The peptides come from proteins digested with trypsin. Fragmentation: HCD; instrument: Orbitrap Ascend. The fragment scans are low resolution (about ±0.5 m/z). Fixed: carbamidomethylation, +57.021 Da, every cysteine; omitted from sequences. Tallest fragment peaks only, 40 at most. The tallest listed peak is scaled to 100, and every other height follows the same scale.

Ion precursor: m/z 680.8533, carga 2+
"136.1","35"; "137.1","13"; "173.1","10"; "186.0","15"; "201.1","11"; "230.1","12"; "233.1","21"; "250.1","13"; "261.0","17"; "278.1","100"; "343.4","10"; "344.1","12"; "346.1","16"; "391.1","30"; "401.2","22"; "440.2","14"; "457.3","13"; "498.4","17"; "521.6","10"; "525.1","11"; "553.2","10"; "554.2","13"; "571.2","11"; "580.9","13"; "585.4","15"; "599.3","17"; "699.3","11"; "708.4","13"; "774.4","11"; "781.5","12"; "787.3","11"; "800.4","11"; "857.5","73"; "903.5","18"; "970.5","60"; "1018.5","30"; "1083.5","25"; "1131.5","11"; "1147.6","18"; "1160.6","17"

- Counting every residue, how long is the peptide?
  A total of 12 residues.

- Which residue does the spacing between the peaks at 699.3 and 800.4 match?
  Gap 101.1: threonine (T), residue mass 101.0.

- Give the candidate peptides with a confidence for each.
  {"YNILGTNAIMDK[Label:13C(6)15N(2)]": 0.99}

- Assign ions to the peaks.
  y3 (401.2); y5 (585.4); y6 (699.3); y7 (800.4); y8 (857.5); y9 (970.5); y10 (1083.5); y11²⁺ (599.3); b2 (278.1); b3 (391.1); b2-NH3 (261.0); a2 (250.1)

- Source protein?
  Heterogeneous nuclear ribonucleoprotein U-like protein 1 (HNRNPUL1, Q9BUJ2), residues 450 to 461.